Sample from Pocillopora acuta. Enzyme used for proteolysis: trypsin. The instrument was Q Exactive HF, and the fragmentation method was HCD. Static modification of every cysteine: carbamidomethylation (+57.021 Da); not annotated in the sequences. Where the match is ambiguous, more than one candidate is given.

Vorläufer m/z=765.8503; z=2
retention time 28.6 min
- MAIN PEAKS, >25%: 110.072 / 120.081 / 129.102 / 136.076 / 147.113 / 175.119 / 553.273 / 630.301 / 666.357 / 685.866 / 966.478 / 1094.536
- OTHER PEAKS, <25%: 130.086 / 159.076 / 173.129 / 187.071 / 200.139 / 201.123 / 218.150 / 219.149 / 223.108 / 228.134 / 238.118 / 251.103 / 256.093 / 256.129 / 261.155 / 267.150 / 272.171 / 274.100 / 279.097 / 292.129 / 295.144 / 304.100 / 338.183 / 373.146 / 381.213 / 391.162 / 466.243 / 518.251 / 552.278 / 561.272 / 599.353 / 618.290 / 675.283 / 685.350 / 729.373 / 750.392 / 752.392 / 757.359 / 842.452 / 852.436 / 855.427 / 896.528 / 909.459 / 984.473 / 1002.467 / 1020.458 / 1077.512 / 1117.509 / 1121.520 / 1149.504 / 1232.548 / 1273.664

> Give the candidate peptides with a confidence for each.
EGSYQGGWISQYR
Chance of being right: 0.99

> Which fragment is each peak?
136.076 → Imm-Y
159.076 → a2
175.119 → y1
187.071 → b2
256.093 → b3-18
274.100 → b3
338.183 → y2
466.243 → y3
553.273 → y4
666.357 → y5
852.436 → y6
909.459 → y7
966.478 → y8
1077.512 → y9-17
1094.536 → y9

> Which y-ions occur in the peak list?
y1, y2, y3, y4, y5, y6, y7, y8 and y9.

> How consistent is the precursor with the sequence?
The computed m/z is 765.8522; the error is therefore -2.5 ppm.

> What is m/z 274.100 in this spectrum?
That's b3 at m/z 274.100, in other words the first 3 residues (EGS), charge 1+.